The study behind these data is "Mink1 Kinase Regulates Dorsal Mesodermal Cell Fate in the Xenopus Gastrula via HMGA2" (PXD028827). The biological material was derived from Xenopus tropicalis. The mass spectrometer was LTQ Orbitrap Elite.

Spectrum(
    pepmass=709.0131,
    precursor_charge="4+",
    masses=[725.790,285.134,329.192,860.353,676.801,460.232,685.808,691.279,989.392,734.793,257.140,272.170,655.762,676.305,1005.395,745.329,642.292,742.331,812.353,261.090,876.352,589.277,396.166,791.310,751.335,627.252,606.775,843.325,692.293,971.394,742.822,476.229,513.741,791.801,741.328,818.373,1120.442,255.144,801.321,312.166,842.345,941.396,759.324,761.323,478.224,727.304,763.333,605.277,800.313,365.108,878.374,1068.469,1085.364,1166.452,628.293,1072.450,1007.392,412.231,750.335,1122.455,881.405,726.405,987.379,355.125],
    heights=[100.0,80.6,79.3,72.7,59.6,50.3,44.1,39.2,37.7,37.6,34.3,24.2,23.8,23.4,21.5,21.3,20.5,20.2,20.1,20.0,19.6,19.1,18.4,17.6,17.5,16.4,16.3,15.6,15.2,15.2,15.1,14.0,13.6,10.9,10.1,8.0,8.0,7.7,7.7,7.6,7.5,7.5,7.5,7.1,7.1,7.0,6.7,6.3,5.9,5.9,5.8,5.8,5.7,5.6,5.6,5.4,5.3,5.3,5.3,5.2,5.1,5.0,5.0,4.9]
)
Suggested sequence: HFESTGRAS(ph)AEGASMM(ox)EDS(ph)SEMGPR
Probability: 40%
Lower-ranked matches: HFES(ph)TGRASAEGASMM(ox)EDS(ph)SEMGPR (confidence 40%); HFEST(ph)GRASAEGASMM(ox)EDS(ph)SEMGPR (confidence 15%)
Too few site-determining ions to place the modification firmly.
Precursor neutral mass: 2832.023 Da
Assigned peaks, assuming the first: y2-NH3 = 255.144, a2 = 257.140, EM internal = 261.090, y2 = 272.170, b2 = 285.134, y3-NH3 = 312.166, y3 = 329.192, b3-H2O = 396.166, y4 = 460.232, b9-H3PO4++ = 478.224, b10-H3PO4++ = 513.741, y5 = 589.277, b12-H3PO4++ = 606.775, b11++ = 627.252, b13-H3PO4++ = 642.292, b12++ = 655.762, y6 = 676.305, b14-H3PO4++ = 685.808, b13++ = 691.279, b14-H2O++ = 725.790, b14++ = 734.793, y7-H3PO4 = 745.329, b15-H3PO4++ = 751.335, b15-H2O++ = 791.310, b15-NH3++ = 791.801, b15++ = 800.313, y8-H3PO4 = 860.353, y9-H3PO4 = 989.392